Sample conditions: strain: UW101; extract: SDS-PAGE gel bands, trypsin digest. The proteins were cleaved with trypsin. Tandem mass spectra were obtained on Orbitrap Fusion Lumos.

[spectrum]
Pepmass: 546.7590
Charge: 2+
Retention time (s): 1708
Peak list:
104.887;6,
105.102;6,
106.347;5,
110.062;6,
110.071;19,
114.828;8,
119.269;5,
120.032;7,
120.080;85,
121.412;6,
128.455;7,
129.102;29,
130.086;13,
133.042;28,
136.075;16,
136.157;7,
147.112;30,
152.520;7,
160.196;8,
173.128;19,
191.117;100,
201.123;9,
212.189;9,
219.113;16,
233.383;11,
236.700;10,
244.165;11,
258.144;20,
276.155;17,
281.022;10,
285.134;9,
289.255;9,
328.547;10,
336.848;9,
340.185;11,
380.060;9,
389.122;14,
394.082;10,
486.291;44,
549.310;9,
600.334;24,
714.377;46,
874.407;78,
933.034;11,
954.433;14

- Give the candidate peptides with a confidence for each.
  #1 AFC(cam)NNPLEK [high, 99%]

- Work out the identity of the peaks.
  147.11 [y1], 276.16 [y2], 486.29 [y4], 600.33 [y5], 714.38 [y6], 874.41 [y7], 219.11 [b2], 129.10 [y1-H2O], 130.09 [y1-NH3], 258.14 [y2-H2O], 191.12 [a2], 340.19 [int(PLE)], 389.12 [int(C(cam)NN)], 120.08 [imm(F)], 133.04 [imm(C(cam))]

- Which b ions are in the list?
  b2.

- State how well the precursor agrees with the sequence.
  The error is -3.2 ppm relative to the theoretical m/z of 546.7608.